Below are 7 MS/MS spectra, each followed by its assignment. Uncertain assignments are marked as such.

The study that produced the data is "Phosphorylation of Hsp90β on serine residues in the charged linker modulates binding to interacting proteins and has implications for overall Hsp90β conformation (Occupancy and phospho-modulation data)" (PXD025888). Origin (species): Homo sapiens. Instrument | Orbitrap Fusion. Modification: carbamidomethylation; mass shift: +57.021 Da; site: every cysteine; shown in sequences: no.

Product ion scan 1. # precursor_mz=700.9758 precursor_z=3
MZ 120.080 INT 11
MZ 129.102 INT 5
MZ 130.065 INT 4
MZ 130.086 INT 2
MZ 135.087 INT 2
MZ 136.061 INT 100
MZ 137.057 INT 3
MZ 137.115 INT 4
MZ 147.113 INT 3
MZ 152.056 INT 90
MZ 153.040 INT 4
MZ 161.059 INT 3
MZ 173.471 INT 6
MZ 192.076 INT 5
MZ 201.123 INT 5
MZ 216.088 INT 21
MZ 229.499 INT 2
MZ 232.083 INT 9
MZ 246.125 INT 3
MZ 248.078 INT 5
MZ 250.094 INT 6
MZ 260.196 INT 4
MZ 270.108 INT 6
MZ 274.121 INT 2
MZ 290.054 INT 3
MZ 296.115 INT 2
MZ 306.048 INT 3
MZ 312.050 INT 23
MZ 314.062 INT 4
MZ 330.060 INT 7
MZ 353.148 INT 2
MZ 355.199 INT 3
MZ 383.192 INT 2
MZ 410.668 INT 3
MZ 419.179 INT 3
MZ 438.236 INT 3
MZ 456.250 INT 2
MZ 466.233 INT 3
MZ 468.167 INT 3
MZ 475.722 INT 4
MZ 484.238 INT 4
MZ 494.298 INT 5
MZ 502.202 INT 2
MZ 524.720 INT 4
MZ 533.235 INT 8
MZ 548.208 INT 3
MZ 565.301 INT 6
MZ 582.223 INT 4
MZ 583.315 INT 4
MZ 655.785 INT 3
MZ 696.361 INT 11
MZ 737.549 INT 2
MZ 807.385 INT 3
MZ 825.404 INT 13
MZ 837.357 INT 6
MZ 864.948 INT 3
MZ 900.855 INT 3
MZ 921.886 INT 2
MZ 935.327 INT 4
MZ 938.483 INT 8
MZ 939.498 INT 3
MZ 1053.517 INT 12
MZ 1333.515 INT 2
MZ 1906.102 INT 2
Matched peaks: none
Best hit: not identified

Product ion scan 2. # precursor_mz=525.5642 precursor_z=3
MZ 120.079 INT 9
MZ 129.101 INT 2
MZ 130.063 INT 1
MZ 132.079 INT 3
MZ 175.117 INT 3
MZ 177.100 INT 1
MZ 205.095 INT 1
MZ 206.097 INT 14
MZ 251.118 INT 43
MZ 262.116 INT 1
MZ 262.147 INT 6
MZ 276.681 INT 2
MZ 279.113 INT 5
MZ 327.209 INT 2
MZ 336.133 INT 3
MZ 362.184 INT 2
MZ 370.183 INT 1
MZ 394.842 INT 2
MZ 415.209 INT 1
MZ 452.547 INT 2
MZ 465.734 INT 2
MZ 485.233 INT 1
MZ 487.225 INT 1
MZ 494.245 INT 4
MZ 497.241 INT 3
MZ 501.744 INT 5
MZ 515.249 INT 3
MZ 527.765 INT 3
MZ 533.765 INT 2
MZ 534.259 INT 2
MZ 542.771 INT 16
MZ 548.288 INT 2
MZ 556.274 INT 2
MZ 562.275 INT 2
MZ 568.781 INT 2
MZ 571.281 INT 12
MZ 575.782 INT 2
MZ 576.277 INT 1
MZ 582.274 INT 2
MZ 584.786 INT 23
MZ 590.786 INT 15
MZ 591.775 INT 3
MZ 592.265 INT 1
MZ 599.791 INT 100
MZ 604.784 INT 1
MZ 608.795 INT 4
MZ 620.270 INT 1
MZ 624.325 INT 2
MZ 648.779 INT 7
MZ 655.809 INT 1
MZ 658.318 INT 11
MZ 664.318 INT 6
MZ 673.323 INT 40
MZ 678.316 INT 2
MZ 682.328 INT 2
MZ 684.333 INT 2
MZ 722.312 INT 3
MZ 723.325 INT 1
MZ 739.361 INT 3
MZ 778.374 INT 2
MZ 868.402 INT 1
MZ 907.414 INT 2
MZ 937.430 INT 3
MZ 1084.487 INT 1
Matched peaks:
* 599.791 = y(13)-H3PO4++
* 251.118 = a(2)
* 673.323 = y(14)-H3PO4++
* 542.771 = y(11)-H3PO4++
* 571.281 = y(12)-H3PO4++
* 120.079 = F immonium
* 648.779 = y(13)++
* 262.147 = y(2)
* 279.113 = b(2)
* 494.245 = y(10)-H3PO4++
* 515.249 = y(5)-H3PO4
* 336.133 = b(3)
* 722.312 = y(14)++
* 175.117 = y(1)
* 465.734 = y(9)-H3PO4++
* 177.100 = internal FG-CO
* 262.116 = internal FGG
* 415.209 = y(8)-H3PO4++
* 205.095 = internal FG
* 620.270 = y(12)++
Best hit: MFGGPGTASRPSS(+79.97)SR
Conf.: 0.45
Other possibilities: MFGGPGTASRPS(+79.97)SSR, 0.35; MFGGPGTAS(+79.97)RPSSSR, 0.15
The doubt is over which residue is modified.
Source protein: Vimentin (VIM, P08670)

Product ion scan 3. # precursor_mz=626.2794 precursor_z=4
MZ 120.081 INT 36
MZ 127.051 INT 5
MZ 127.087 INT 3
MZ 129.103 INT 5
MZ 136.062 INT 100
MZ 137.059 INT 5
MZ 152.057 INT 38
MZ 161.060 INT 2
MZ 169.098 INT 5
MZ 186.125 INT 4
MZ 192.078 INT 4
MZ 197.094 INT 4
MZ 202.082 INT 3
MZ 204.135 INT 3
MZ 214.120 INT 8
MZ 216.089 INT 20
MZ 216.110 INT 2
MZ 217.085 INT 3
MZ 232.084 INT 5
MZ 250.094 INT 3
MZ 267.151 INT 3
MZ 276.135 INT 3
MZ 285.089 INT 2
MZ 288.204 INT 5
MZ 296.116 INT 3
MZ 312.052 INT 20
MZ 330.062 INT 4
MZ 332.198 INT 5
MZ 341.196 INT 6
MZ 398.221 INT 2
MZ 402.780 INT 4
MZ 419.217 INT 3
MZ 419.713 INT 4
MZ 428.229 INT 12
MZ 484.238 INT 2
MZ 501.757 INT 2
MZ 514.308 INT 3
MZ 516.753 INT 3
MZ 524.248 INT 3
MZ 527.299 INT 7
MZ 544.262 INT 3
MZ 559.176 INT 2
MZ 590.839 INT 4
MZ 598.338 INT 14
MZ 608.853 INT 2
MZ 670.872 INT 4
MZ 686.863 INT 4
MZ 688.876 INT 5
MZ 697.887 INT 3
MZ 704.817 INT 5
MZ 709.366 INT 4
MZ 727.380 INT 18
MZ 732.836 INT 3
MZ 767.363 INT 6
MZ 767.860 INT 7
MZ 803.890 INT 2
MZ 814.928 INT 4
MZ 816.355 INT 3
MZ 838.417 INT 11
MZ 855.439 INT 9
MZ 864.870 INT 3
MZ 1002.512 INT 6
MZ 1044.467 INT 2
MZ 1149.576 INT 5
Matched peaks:
* 120.081 = F immonium
* 727.380 = y(7)
* 598.338 = y(6)
* 428.229 = y(4)
* 838.417 = y(8)-NH3
* 855.439 = y(8)
* 214.120 = b(2)
* 527.299 = y(5)
* 1002.512 = y(9)
* 341.196 = y(3)
* 129.103 = y(1)-H2O
* 1149.576 = y(10)
* 197.094 = b(2)-NH3
* 186.125 = a(2)
* 709.366 = y(7)-H2O
* 419.713 = y(8)-NH3++
* 204.135 = y(2)
* 419.217 = y(8)-H2O++
* 501.757 = y(9)++
* 803.890 = y(15)++
* 1044.467 = y(19)++
Best hit: VNSNGKES(+79.97)PGSSEFFQEAVSHGK
Conf.: 0.70
Other possibilities: VNS(+79.97)NGKESPGSSEFFQEAVSHGK, 0.20
The doubt is over which residue is modified.
Source protein: Mesoderm induction early response protein 1 (MIER1, Q8N108)

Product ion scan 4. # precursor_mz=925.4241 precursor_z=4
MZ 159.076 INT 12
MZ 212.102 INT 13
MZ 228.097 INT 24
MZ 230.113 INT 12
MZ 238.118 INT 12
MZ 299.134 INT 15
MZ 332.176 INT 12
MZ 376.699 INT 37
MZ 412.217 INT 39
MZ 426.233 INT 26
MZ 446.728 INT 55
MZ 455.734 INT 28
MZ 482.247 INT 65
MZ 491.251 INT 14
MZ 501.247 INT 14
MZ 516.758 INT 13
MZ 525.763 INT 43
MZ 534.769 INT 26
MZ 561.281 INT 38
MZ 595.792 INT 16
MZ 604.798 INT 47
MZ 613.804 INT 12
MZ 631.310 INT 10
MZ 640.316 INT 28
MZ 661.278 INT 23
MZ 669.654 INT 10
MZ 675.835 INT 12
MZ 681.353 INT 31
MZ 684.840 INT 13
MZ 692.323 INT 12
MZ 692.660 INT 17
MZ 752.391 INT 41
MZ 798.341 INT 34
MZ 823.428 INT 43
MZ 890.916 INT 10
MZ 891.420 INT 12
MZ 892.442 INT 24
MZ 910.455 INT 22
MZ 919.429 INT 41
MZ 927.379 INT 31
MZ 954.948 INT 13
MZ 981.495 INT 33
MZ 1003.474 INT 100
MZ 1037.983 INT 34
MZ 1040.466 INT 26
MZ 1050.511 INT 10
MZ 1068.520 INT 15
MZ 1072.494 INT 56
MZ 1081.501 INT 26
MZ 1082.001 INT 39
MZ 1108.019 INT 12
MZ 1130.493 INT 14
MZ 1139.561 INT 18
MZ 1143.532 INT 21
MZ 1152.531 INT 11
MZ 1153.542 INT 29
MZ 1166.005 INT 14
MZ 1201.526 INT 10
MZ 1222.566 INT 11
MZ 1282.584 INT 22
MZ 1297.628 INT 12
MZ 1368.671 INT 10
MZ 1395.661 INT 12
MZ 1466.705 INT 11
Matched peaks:
* 1003.474 = y(19)++
* 482.247 = b(11)-H2O++
* 446.728 = b(10)-H2O++
* 604.798 = b(14)-H2O++
* 823.428 = b(9)
* 525.763 = b(12)-H2O++
* 919.429 = y(17)++
* 752.391 = b(8)
* 412.217 = b(9)++
* 1082.001 = y(21)-H3PO4++ isotope
* 561.281 = b(13)-H2O++
* 376.699 = b(8)++
* 798.341 = y(6)
* 1037.983 = y(20)-H3PO4++
* 981.495 = b(11)
* 681.353 = b(7)
* 927.379 = y(7)
* 1153.542 = y(9)
* 640.316 = b(15)-H2O++
* 455.734 = b(10)++
* 426.233 = b(4)
* 1040.466 = y(8)
* 534.769 = b(12)++
* 1081.501 = y(21)-H3PO4++
* 892.442 = b(10)-H2O
* 661.278 = y(5)
* 1282.584 = y(10)
* 910.455 = b(10)
* 1139.561 = b(13)
* 1068.520 = b(12)
* 1166.005 = y(22)++
* 491.251 = b(11)++
* 1130.493 = y(21)++
* 501.247 = y(4)
* 212.102 = internal SAA-H2O
* 684.840 = b(16)++
* 954.948 = y(18)++
* 230.113 = internal SAA
* 675.835 = b(16)-H2O++
* 1395.661 = y(11)
* 891.420 = y(16)++ isotope
* 613.804 = b(14)++
* 159.076 = internal SA
* 332.176 = b(7)-H2O++
* 1297.628 = b(15)
* 1466.705 = y(12)
* 1201.526 = y(23)++
* 1050.511 = b(12)-H2O
* 1368.671 = b(16)
* 890.916 = y(16)++
Best hit: R(+10.01)STAPSAAASASASAAASS(+79.97)PAGGGAEALELLEHCGVCR(+10.01)
Conf.: 0.95
Other possibilities: none close
Modified residues: a heavy SILAC label on R1, phosphorylation on S19 and a heavy SILAC label on R38; Source protein: Transcription intermediary factor 1-beta (TRIM28, Q13263)

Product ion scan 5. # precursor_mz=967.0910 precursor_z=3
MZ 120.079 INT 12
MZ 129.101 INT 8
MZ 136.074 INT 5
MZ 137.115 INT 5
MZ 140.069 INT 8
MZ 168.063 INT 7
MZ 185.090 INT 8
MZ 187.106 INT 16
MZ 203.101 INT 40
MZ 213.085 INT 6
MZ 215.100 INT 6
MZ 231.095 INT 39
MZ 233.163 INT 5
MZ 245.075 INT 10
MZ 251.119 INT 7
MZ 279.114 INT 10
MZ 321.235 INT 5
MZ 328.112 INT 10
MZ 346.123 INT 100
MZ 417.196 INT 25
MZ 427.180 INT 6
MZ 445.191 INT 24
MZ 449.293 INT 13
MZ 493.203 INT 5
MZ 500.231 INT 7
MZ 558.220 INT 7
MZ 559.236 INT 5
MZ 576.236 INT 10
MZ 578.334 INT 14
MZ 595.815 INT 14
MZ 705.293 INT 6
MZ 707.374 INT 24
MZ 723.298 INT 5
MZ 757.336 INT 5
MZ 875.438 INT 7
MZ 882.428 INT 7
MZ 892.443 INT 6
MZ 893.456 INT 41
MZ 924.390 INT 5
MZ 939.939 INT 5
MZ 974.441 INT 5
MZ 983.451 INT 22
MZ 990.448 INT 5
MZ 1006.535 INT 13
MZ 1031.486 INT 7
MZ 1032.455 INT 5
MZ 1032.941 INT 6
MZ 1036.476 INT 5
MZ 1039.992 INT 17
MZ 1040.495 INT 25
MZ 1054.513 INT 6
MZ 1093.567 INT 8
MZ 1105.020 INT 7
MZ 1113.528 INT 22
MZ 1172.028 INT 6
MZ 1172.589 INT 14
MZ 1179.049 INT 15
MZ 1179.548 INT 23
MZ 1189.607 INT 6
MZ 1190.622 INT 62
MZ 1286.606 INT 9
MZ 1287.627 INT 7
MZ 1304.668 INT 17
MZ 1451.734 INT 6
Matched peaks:
* 346.123 = b(3)
* 1190.622 = y(9)
* 893.456 = y(6)
* 203.101 = a(2)
* 231.095 = b(2)
* 417.196 = a(4)
* 1040.495 = y(17)-H3PO4++ isotope
* 445.191 = b(4)
* 707.374 = y(5)
* 1179.548 = y(19)-H3PO4++ isotope
* 1113.528 = y(18)-H3PO4++
* 983.451 = y(16)-H3PO4++
* 1304.668 = y(10)
* 1039.992 = y(17)-H3PO4++
* 187.106 = internal DV-CO
* 1179.049 = y(19)-H3PO4++
* 595.815 = y(9)++
* 578.334 = y(4)
* 449.293 = y(3)
* 1006.535 = y(7)
* 120.079 = F immonium
* 245.075 = internal ED
* 328.112 = b(3)-H2O
* 576.236 = b(5)
* 279.114 = internal MF
* 185.090 = internal PS
* 1093.567 = y(8)
* 251.119 = internal MF-CO
* 882.428 = y(14)-H3PO4++
* 875.438 = y(6)-H2O
* 558.220 = b(5)-H2O
* 1287.627 = y(10)-NH3
* 1451.734 = y(11)
* 427.180 = b(4)-H2O
* 215.100 = internal DV
* 705.293 = b(6)-H2O
* 213.085 = b(2)-H2O
* 723.298 = b(6)
* 493.203 = internal DVMF
* 939.939 = y(15)-H3PO4++
* 321.235 = y(2)
* 137.115 = y(1)-H2O
Best hit: TEDVMFISDNES(+79.97)FNPSLWEEQR(+10.01)K(+8.01)
Conf.: 0.95
Other possibilities: TEDVMFIS(+79.97)DNESFNPSLWEEQR(+10.01)K(+8.01), 0.05
The doubt is over which residue is modified.
Modified residues: phosphorylation on S12, a heavy SILAC label on R22 and a heavy SILAC label on K23; Source protein: Erbin (ERBIN, Q96RT1)

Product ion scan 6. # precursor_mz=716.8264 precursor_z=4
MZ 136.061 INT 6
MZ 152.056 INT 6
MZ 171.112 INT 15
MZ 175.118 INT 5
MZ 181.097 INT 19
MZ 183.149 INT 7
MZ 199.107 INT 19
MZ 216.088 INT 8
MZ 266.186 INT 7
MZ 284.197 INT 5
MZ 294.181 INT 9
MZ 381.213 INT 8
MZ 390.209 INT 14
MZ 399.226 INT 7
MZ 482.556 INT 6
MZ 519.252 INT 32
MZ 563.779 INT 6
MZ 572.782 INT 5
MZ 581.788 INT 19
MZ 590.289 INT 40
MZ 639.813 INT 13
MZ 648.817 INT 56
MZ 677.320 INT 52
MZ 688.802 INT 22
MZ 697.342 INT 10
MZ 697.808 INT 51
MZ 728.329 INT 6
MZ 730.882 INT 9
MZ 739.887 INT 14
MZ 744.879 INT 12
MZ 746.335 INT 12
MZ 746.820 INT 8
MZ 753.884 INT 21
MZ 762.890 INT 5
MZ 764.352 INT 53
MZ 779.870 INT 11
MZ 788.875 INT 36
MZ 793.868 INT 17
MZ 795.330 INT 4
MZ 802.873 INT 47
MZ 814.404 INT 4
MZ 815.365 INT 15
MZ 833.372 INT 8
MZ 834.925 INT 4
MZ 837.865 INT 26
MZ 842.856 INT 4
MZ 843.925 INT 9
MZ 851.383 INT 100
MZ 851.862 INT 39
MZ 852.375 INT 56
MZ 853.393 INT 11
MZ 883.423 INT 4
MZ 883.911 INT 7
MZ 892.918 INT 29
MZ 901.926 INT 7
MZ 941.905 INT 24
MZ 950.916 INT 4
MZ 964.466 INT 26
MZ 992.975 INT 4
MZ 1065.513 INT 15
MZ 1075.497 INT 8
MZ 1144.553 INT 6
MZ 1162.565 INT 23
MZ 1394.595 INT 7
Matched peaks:
* 851.383 = y(8)
* 852.375 = b(14)++ isotope
* 764.352 = y(7)
* 677.320 = y(6)
* 697.808 = b(12)-H3PO4++
* 802.873 = b(14)-H3PO4++
* 590.289 = y(5)
* 851.862 = b(14)++
* 519.252 = y(4)
* 964.466 = y(9)
* 941.905 = b(16)-H2O++
* 1162.565 = y(11)
* 581.788 = y(11)++
* 181.097 = internal TP-H2O
* 199.107 = internal TP
* 171.112 = internal TP-CO
* 1065.513 = y(10)
* 390.209 = y(3)
* 746.335 = y(7)-H2O
* 833.372 = y(8)-H2O
* 1394.595 = b(12)-H3PO4
* 399.226 = internal PTIS
* 901.926 = b(16)-H3PO4++
* 1144.553 = y(11)-H2O
* 563.779 = b(10)-H3PO4++
* 175.118 = y(1)
* 572.782 = y(11)-H2O++
* 842.856 = b(14)-H2O++
* 950.916 = b(16)++
* 814.404 = b(7)
* 883.423 = b(8)-H3PO4
Best hit: LREQGTES(+79.97)RSS(+79.97)TPLPTISSSAENTR
Conf.: 0.25
Other possibilities: LREQGTES(+79.97)RSST(+79.97)PLPTISSSAENTR, 0.20; LREQGTESRS(+79.97)S(+79.97)TPLPTISSSAENTR, 0.15; LREQGTESRS(+79.97)ST(+79.97)PLPTISSSAENTR, 0.15
The doubt is over which residue is modified.

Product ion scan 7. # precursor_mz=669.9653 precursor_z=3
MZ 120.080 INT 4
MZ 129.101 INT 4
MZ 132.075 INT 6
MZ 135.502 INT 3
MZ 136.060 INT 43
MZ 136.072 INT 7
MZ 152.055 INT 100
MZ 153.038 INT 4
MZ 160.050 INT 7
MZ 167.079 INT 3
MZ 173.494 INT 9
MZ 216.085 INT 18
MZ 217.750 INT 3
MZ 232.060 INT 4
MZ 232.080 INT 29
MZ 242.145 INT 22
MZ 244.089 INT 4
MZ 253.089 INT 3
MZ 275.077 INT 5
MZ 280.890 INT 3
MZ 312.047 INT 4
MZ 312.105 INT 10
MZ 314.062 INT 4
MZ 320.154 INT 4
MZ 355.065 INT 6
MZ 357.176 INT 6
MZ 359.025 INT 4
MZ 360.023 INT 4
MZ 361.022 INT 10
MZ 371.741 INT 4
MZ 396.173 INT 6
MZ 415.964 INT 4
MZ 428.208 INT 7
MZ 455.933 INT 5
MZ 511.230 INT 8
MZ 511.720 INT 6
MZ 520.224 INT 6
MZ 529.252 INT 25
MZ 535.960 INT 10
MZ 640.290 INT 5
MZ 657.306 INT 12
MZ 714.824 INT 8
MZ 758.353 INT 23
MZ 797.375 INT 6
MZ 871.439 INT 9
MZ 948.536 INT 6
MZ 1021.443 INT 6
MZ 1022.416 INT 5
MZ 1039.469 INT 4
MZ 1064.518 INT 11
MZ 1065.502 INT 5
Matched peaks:
* 529.252 = y(5)
* 758.353 = y(7)
* 242.145 = y(2)
* 657.306 = y(6)
* 871.439 = y(8)
* 428.208 = y(4)
* 396.173 = b(7)-H3PO4++
* 520.224 = b(9)-H3PO4++
* 357.176 = y(3)
* 640.290 = y(6)-NH3
* 120.080 = F immonium
* 320.154 = y(6)-H2O++
* 244.089 = internal ADG
Best hit: AT(+79.97)QQQHDFTLTQTADGR(+10.01)
Conf.: 0.75
Other possibilities: ATQQQHDFT(+79.97)LTQTADGR(+10.01), 0.25
The doubt is over which residue is modified.
Source protein: DNA-dependent protein kinase catalytic subunit (PRKDC, P78527)